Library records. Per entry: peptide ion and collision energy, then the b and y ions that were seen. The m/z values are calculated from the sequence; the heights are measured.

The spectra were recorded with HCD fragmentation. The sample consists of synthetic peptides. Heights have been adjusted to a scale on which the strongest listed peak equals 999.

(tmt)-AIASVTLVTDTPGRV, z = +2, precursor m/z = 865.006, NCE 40
[274.187,30] = y2;[301.207,999] = b1;
[331.209,30] = y3;[414.291,549] = b2;
[428.262,260] = y4;[485.328,220] = b3;
[529.309,879] = y5;[572.361,440] = b4;
[644.336,30] = y6;[671.429,220] = b5;
[745.384,60] = y7;[772.477,340] = b6;
[806.467,60] = b14²⁺;[844.452,40] = y8;
[885.561,130] = b7;[957.536,30] = y9;
[984.629,90] = b8;[1058.584,80] = y10;
[1085.677,20] = b9;[1157.652,40] = y11;
[1200.704,90] = b10;[1244.684,80] = y12;
[1315.722,110] = y13;[1428.806,60] = y14;
[1455.826,20] = b13

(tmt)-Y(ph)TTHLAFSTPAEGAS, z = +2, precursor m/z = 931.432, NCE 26
[363.151,50] = y4;[531.241,999] = y6;
[572.276,140] = b7²⁺;[615.792,60] = b8²⁺;
[632.289,180] = y7;[666.315,60] = b9²⁺;
[750.360,240] = b11²⁺;[812.354,120] = b4;
[814.882,280] = b12²⁺;[843.392,240] = b13²⁺;
[878.911,420] = b14²⁺;[925.438,180] = b5;
[937.426,60] = y10;[996.475,240] = b6;
[1143.544,210] = b7

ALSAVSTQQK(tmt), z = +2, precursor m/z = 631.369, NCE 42
[185.128,450] = b2;[272.160,330] = b3;
[343.198,170] = b4;[376.276,999] = y1;
[504.334,599] = y2;[632.393,360] = y3;
[733.441,340] = y4;[820.473,949] = y5;
[919.541,150] = y6

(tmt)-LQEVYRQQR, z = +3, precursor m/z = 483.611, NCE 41
[175.119,430] = y1;[303.178,90] = y2;
[343.254,509] = b1;[375.704,30] = y5²⁺;
[425.238,230] = y6²⁺;[431.236,260] = y3;
[471.313,689] = b2;[489.759,60] = y7²⁺;
[509.798,150] = b6²⁺;[553.789,180] = y8²⁺;
[573.827,40] = b7²⁺;[600.355,999] = b3;
[699.424,240] = b4;[750.401,30] = y5;
[862.487,60] = b5